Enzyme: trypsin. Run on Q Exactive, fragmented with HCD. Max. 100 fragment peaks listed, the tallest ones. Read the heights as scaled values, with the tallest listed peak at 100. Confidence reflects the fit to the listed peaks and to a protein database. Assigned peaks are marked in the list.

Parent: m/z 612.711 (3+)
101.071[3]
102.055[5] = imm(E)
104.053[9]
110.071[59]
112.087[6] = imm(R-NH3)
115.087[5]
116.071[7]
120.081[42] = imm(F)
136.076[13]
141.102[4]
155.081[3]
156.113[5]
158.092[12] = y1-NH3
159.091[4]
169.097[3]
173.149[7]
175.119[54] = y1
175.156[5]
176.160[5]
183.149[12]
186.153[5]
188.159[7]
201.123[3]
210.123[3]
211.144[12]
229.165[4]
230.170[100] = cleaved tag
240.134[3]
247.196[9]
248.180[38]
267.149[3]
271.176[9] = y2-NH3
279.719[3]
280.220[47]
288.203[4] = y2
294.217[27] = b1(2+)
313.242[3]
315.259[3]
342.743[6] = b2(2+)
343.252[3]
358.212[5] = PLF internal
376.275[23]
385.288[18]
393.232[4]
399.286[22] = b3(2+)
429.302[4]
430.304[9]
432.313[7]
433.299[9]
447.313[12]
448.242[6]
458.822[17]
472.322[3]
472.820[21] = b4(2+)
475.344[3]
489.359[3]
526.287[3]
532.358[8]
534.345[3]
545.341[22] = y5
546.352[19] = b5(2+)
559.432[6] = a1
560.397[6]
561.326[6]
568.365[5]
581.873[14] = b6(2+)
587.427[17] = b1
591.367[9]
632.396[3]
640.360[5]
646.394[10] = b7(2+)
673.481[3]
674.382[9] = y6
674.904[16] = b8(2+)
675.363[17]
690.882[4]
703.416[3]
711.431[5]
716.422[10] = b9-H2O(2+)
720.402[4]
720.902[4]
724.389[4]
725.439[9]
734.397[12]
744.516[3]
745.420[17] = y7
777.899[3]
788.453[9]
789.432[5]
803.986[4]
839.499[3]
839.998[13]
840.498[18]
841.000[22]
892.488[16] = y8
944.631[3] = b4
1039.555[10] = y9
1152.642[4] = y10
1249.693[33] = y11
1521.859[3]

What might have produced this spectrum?
1. [+229.1629]-K[+229.1629]PLFFAEGTVLR (prob. 99%)

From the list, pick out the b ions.
b1, b2, b3, b4, b5, b6, b7 and b8.